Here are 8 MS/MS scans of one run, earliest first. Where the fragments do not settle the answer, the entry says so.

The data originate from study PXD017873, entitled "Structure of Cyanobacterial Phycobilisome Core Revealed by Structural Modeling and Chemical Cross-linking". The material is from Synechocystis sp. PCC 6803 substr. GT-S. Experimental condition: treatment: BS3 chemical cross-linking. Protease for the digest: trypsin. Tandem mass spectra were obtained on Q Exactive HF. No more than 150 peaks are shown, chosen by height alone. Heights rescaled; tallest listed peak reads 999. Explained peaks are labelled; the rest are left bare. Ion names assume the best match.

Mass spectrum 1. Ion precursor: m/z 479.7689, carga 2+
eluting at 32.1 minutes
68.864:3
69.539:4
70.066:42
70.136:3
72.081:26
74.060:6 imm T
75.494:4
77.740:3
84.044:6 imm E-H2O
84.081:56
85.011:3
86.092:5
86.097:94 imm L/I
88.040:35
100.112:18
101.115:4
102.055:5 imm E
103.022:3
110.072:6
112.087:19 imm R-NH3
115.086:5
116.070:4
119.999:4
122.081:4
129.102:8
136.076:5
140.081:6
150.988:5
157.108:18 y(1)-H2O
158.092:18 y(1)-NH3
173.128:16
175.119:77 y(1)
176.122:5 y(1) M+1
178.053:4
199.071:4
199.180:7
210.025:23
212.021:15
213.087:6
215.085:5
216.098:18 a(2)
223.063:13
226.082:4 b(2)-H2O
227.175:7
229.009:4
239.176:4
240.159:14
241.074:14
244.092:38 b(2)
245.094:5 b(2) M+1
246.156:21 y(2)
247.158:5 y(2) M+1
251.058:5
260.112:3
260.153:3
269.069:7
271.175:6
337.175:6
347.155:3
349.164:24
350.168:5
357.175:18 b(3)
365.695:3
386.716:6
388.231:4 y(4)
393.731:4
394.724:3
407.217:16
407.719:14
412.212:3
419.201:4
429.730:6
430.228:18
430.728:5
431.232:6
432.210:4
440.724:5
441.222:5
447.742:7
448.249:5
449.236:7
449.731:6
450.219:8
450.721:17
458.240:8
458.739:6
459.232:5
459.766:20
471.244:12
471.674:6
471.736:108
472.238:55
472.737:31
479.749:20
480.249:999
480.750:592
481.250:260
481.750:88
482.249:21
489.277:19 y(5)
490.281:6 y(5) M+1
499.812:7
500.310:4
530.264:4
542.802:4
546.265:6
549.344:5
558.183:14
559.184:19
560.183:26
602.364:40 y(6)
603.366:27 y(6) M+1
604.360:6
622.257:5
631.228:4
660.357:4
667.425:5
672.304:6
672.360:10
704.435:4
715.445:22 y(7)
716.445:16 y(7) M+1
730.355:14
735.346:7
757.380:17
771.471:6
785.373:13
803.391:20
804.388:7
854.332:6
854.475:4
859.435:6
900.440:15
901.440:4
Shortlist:
* NEILTAAAR (0.99)
Explained intensity: 14%
Source protein: Flotillin family inner membrane protein sll1021 (sll1021, P72929)
Residues: 165-173
Order taken from the database: N1-E2

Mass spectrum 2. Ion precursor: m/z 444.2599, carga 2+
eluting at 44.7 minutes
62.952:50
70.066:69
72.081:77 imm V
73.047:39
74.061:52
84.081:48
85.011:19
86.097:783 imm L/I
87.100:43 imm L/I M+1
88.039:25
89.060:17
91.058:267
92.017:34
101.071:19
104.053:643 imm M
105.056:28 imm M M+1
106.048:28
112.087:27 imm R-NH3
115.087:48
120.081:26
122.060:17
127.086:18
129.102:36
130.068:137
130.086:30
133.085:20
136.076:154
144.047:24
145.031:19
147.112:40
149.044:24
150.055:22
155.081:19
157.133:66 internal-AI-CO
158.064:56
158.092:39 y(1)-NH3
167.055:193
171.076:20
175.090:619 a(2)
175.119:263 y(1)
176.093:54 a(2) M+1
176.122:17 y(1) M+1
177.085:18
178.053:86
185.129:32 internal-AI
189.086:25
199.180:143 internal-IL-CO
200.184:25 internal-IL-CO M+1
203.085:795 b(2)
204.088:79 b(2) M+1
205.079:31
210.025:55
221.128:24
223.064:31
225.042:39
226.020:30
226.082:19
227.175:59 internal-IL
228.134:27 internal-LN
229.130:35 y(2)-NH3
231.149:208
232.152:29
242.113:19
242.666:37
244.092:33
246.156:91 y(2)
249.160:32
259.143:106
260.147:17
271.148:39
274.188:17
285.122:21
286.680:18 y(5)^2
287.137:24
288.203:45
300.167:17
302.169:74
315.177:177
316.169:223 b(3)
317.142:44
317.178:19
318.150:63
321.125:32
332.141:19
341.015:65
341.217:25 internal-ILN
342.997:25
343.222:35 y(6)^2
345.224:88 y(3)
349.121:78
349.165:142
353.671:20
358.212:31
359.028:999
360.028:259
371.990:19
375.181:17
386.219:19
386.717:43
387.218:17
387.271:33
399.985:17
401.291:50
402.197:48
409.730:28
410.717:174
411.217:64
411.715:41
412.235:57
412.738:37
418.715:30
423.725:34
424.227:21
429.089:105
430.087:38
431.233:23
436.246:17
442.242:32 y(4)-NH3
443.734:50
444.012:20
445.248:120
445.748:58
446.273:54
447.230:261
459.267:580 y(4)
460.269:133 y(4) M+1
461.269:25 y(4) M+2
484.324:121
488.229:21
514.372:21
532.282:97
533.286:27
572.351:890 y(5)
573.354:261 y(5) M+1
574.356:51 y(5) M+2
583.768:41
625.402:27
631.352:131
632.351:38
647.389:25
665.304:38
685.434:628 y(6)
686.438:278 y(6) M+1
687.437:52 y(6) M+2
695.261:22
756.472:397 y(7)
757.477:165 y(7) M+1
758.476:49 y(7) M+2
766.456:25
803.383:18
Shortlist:
* MAILNVAR (0.99)
Explained intensity: 54%
Source protein: Glycogen phosphorylase (glgP, P73511)
Residues: 799-806
Order taken from the database: none

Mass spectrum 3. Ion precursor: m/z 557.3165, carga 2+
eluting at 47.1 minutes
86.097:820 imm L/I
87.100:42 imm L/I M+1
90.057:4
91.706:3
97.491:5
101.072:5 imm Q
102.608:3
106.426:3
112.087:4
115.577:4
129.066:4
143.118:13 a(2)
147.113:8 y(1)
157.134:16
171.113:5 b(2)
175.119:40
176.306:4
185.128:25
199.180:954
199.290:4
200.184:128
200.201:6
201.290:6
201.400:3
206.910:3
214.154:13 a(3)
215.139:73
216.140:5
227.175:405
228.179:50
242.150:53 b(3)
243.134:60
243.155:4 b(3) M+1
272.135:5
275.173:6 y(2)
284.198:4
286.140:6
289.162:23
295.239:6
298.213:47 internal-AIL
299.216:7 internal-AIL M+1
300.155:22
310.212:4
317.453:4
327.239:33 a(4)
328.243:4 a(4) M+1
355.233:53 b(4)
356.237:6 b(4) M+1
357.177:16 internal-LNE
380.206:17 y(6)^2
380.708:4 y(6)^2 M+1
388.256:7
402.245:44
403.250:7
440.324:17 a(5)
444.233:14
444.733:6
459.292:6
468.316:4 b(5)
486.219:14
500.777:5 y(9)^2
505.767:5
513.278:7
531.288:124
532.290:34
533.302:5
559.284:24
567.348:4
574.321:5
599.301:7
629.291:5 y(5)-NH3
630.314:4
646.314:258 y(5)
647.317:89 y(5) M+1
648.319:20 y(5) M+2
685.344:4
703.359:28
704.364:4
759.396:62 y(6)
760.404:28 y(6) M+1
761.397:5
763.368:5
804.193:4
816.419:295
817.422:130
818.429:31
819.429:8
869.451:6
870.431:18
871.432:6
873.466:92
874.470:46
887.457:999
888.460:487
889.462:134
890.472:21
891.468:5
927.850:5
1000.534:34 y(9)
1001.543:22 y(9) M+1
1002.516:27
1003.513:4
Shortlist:
* LGAILNEQQK (0.80)
Looks chimeric with: LEGLEDALQK (2+, m/z 558.30): 243.13 = b(2) | 300.16 = b(3) | 388.26 = y(3) | 459.29 = y(4) | 574.32 = y(5) | 703.36 = y(6) | 873.47 = y(8)

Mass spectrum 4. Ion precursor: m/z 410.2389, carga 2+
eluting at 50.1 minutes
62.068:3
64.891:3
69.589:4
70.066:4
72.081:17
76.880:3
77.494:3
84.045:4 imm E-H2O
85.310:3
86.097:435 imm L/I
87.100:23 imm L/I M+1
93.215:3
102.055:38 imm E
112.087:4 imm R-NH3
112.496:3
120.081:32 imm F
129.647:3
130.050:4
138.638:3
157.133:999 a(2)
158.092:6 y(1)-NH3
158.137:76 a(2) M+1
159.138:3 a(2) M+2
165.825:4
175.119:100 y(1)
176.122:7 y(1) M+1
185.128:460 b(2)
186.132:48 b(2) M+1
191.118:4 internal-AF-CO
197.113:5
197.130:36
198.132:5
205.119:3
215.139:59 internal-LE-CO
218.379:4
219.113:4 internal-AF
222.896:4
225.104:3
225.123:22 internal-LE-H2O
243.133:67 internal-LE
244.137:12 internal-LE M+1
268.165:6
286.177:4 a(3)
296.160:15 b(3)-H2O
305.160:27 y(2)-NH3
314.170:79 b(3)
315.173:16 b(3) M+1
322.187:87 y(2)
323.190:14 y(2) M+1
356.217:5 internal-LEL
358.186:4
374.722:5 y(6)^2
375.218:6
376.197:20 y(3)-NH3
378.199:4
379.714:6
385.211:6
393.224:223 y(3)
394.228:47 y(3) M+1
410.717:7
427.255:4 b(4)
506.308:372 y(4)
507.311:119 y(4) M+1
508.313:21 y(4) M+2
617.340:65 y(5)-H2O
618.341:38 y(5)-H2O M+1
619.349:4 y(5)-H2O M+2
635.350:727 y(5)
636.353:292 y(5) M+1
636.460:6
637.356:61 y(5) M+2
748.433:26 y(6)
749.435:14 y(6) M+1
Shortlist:
* ALELAFR (0.99)
Explained intensity: 97%
Source protein: Phycobiliprotein ApcE (apcE, Q55544)
Residues: 342-348
Order taken from the database: none

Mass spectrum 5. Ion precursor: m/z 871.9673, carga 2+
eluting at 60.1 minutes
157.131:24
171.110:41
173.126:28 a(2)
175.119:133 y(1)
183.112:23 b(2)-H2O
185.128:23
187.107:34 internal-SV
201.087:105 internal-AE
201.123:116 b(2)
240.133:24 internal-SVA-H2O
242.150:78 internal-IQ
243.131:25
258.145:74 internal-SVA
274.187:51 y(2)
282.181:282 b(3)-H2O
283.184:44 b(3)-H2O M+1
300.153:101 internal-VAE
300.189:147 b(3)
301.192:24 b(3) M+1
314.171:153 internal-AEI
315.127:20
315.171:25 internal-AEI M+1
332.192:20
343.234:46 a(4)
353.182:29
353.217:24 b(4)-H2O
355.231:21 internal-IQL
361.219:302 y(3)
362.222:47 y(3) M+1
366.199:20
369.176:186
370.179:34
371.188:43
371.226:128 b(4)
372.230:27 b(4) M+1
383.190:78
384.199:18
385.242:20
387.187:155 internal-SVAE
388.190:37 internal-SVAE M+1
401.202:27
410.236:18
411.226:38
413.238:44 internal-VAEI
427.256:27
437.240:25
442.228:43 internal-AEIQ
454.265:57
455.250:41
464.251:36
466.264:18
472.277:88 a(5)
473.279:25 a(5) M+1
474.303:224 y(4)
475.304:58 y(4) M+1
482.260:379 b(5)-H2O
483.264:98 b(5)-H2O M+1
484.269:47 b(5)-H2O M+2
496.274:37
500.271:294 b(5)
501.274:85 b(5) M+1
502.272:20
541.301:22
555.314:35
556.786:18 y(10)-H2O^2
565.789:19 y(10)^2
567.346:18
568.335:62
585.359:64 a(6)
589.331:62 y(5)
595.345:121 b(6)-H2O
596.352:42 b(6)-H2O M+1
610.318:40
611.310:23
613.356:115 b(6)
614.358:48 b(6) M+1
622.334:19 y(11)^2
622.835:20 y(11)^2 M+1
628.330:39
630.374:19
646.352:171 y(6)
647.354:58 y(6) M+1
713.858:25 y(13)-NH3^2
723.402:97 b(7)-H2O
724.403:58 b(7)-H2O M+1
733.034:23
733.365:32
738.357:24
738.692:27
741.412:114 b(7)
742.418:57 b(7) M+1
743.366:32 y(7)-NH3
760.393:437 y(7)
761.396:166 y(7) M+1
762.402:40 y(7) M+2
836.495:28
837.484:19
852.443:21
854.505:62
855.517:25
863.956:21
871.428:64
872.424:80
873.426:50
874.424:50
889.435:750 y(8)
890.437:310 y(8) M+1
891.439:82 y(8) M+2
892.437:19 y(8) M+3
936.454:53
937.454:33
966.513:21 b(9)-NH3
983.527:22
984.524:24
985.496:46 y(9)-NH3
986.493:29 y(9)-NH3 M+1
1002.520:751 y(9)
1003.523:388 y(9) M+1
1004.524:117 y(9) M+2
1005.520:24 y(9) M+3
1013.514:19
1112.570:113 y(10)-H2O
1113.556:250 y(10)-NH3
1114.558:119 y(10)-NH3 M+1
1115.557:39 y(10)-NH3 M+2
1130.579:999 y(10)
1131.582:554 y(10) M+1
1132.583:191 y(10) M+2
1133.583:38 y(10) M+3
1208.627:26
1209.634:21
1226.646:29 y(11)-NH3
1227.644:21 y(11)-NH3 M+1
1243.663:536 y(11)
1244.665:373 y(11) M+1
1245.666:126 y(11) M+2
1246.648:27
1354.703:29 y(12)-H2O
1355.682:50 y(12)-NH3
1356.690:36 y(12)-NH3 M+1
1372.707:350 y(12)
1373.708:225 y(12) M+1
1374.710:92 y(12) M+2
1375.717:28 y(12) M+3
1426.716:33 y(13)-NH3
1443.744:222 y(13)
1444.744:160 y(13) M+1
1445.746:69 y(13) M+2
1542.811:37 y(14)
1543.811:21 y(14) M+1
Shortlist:
* LSVAEIQLENGDISVR (0.99)
Explained intensity: 87%
Source protein: Phycobiliprotein ApcE (apcE, Q55544)
Residues: 561-576
Order taken from the database: L1-S2

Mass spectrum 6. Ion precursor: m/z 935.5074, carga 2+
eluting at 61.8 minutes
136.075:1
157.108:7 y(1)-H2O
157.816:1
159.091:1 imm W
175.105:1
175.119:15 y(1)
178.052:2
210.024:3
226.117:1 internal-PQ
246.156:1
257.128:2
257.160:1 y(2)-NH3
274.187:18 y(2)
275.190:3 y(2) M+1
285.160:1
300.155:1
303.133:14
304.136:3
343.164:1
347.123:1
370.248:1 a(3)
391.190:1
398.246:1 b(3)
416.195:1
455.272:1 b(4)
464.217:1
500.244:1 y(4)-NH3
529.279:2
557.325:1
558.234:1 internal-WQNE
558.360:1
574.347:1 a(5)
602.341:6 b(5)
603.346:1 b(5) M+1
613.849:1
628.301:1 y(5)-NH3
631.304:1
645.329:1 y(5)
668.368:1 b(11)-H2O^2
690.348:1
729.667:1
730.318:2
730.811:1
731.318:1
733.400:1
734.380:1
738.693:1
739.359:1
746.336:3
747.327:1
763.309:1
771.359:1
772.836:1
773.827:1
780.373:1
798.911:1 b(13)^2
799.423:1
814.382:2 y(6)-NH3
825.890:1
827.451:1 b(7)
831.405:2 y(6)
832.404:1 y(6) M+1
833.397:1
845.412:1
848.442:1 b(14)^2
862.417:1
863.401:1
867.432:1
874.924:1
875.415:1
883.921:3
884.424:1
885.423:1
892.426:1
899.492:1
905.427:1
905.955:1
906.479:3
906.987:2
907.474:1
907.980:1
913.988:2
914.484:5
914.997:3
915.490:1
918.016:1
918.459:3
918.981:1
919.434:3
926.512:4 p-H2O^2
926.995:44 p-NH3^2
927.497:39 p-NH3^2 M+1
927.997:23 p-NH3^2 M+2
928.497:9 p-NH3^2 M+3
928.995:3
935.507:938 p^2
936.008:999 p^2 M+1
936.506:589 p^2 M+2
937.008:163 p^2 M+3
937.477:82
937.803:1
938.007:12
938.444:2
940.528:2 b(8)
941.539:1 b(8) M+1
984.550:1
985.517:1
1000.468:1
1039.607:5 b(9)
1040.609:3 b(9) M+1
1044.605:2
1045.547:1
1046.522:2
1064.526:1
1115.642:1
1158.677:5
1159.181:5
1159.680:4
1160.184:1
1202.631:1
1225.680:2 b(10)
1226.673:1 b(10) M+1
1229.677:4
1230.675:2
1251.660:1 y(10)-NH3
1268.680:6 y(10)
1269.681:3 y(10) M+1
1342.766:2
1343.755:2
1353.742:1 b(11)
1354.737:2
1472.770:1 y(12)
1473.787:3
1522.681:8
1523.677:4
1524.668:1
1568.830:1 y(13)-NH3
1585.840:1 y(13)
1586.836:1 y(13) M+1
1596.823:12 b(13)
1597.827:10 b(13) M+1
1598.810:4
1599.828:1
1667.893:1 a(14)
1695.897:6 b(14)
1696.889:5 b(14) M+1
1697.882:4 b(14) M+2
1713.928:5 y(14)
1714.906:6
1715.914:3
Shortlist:
* RQLGFPQIVWQNEVR (0.99)
Explained intensity: 92%
Source protein: Phycobilisome rod-core linker polypeptide CpcG (cpcG, P73093)
Residues: 187-201
Order taken from the database: P6-Q7, N12-E13

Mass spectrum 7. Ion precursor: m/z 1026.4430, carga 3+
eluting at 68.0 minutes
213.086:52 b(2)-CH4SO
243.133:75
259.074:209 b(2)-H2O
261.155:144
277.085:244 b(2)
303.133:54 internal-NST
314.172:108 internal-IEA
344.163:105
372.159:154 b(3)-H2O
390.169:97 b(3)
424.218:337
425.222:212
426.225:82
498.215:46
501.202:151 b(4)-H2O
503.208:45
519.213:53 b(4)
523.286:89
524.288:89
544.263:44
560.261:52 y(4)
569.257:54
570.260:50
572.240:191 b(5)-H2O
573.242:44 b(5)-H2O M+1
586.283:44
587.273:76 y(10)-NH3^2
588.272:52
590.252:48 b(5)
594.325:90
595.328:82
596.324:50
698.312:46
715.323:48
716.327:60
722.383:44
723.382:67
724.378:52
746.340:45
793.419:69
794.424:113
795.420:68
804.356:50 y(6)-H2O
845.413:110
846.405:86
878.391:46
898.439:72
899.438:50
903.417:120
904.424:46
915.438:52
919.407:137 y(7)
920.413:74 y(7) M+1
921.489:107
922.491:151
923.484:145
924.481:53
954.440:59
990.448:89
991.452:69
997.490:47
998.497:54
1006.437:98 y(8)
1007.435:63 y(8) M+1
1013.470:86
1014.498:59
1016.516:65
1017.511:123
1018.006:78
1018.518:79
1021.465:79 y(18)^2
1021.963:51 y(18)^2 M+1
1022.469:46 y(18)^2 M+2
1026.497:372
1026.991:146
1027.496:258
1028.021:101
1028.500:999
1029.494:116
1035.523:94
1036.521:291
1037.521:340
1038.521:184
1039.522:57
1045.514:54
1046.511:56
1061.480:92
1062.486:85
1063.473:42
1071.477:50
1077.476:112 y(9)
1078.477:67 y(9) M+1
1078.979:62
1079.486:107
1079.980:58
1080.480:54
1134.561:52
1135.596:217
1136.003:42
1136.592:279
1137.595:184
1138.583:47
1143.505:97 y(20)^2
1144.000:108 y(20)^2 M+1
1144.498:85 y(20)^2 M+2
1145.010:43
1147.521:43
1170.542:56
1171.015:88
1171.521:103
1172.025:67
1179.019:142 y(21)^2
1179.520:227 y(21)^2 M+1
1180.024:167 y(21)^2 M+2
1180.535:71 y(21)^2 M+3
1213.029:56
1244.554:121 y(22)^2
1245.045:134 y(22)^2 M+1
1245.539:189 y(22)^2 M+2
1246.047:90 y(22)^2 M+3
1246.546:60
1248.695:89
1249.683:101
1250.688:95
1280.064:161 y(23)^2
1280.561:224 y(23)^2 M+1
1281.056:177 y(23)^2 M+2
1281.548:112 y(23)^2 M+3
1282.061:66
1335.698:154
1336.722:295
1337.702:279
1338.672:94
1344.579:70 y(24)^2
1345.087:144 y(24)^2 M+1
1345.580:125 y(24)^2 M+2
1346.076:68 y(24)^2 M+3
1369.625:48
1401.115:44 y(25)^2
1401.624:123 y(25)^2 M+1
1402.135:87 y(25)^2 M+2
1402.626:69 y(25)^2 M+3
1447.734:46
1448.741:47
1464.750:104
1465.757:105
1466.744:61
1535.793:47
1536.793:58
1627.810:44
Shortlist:
* EM(ox)IEAMAEDSSLNSTDFIASPFDHM(ox)TR (0.90)
Explained intensity: 32%
Source protein: Allophycocyanin subunit beta-18 (apcF, P74551)
Residues: 136-162
Order taken from the database: E1-M2, E8-D9, S10-I18, P21-D23, H24-R27

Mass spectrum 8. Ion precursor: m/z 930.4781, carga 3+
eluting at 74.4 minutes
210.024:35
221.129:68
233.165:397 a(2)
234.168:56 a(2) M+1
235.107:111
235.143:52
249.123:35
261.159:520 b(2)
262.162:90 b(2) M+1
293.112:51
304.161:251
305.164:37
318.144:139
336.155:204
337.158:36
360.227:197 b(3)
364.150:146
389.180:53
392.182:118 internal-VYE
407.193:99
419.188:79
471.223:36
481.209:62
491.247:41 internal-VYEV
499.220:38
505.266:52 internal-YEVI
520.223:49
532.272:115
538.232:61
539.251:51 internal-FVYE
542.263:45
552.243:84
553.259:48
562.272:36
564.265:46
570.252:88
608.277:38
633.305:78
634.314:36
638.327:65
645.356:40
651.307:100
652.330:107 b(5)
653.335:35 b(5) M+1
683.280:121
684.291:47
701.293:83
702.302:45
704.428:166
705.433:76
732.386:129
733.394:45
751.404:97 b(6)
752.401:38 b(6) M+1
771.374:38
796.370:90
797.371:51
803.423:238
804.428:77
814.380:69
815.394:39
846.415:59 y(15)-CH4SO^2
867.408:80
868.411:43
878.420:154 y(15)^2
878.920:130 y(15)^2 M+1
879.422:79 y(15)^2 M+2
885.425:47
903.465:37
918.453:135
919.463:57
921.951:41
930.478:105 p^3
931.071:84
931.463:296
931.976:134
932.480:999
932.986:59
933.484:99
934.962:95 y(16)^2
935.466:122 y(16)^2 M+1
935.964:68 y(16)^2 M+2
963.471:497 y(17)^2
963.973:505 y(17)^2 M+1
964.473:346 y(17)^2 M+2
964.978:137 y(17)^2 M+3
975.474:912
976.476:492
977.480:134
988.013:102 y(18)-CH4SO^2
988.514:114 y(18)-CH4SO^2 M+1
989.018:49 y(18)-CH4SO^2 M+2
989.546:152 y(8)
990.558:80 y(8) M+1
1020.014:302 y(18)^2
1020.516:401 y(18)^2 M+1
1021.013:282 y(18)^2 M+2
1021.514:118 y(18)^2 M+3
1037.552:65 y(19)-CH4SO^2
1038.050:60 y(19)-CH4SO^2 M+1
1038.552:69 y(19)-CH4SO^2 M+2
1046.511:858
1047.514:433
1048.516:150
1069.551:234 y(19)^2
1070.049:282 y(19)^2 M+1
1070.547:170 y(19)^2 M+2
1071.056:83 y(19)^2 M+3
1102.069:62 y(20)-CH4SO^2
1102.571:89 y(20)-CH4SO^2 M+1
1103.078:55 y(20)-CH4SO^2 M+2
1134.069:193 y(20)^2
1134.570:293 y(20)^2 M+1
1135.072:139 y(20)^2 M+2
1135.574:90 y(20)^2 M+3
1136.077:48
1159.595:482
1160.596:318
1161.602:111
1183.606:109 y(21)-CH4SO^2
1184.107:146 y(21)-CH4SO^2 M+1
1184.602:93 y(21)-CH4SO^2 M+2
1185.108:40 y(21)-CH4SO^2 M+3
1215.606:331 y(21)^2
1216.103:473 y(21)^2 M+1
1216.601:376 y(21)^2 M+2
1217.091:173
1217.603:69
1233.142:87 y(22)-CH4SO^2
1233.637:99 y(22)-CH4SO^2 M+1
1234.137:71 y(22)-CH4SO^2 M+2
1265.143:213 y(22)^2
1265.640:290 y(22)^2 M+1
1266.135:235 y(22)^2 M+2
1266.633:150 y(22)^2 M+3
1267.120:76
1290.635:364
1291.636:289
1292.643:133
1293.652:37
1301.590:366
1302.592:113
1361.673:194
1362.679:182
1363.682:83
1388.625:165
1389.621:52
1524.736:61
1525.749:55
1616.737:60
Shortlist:
* LFVYEVIGLSQSTM(ox)TDGLDYPIRR (0.90)
Explained intensity: 46%
Source protein: Ferredoxin--NADP reductase (petH, Q55318)
Residues: 20-43
Order taken from the database: L1-F2, S10-D16, G17-R24
Looks chimeric with: YATYAMLAGDASILDER (2+, m/z 930.44): 235.11 = b(2) | 304.16 = y(2) | 336.16 = b(3) | 419.19 = y(3) | 499.22 = b(4) | 532.27 = y(4) | 570.25 = b(5) | 645.36 = y(5) | 701.29 = b(6) | 732.39 = y(6) | 803.42 = y(7) | 814.38 = b(7) | 918.45 = y(8) | 975.47 = y(9) | 1046.51 = y(10) | 1159.60 = y(11) | 1290.64 = y(12) | 1361.67 = y(13) | 1524.74 = y(14)